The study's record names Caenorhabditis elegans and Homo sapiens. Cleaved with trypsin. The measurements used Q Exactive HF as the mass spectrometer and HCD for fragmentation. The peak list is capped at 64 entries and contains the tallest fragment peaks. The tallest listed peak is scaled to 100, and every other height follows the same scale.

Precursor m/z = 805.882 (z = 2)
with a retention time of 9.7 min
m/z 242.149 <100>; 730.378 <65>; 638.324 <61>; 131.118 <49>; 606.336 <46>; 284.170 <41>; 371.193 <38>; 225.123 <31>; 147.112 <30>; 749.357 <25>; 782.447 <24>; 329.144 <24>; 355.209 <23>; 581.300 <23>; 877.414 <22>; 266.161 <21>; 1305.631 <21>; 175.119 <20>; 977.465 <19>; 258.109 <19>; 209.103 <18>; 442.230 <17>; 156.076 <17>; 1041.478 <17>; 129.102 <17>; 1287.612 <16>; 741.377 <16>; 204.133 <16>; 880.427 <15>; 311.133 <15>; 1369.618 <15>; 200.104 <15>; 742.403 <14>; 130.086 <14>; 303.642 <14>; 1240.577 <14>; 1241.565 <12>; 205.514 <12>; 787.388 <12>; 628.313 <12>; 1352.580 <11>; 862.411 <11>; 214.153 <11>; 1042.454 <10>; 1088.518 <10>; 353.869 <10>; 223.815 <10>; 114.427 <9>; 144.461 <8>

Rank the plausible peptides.
LQEAQM(ox)QQGPEAHK
Posterior probability: 0.99
Other candidates: none

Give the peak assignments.
129.102,y1-H2O
130.086,y1-NH3
147.112,y1
200.104,internal AQ
209.103,internal AH
214.153,a2
225.123,b2-NH3
242.149,b2
258.109,internal QE
266.161,y2-H2O
284.170,y2
311.133,internal QEA-H2O
329.144,internal QEA
355.209,y3
371.193,b3
442.230,b4
581.300,y5
638.324,y6
749.357,y7-NH3
877.414,y8-NH3
1041.478,y9
1240.577,y11
1352.580,y12-NH3
1369.618,y12

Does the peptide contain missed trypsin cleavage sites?
There are none.

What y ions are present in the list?
y1, y2, y3, y5, y6, y9, y11 and y12.

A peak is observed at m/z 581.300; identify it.
Peak at m/z 581.300, assigned y5: the last 5 residues (PEAHK), charge 1+.